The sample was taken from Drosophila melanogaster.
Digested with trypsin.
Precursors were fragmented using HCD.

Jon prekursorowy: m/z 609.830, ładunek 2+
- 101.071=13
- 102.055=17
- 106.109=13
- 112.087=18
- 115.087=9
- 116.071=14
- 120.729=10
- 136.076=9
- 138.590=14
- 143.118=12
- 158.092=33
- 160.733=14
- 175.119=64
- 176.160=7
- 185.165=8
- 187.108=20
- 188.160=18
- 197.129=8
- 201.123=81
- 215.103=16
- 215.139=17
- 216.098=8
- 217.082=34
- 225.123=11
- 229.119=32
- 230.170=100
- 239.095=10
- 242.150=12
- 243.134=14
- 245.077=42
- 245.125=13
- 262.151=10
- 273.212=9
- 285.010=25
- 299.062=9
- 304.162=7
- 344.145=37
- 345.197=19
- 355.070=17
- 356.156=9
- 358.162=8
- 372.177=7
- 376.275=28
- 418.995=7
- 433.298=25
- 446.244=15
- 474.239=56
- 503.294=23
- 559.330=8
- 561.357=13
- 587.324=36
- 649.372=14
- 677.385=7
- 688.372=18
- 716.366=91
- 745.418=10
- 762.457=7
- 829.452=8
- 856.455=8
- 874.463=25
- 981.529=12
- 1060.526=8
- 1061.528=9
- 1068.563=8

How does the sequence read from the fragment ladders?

The precursor appears at m/z 609.830 with charge 2+; its neutral mass is 1217.645 Da.

We read the y series from the C-terminus, starting from water plus a proton (19.018):
y1 175.119: +156.101 = R
y2 262.151: +87.032 = S
y4 503.294: +241.143 = tentatively L/I + Q, order unknown
y6 745.418: +242.124 = tentatively E + L/I, order unknown
y7 874.463: +129.045 = E
How far from the last y ion to MH+? 344.19 = D with the terminal +229.16

b series, reading in from the N-terminus, initial value a proton (1.007):
b1 345.197: +344.190 = D with the terminal +229.16
b2 474.239: +129.042 = E
b3 587.324: +113.085 = L/I
b4 716.366: +129.042 = E
b5 829.452: +113.086 = L/I
Last b -> MH+ - H2O (whole peptide): 371.19 = a gap of unknown composition

Between the cleavages of b 829.452 and y 262.151, by the precursor mass: 128.06 = Q

Answer: the peptide is (tmt)-DELELQSR, with calculated mass 1217.645 Da. The mass differences alone cannot distinguish L from I.

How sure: 99%
Explained peaks:
101.071,imm. Q
102.055,imm. E
112.087,imm. R-NH3
158.092,y1-NH3
175.119,y1
230.170,cleaved tag
245.125,y2-NH3
262.151,y2
345.197,b1
372.177,internal-ELE
446.244,a2
474.239,b2
503.294,y4
559.330,a3
587.324,b3
688.372,a4
716.366,b4
745.418,y6
829.452,b5
856.455,y7-H2O
874.463,y7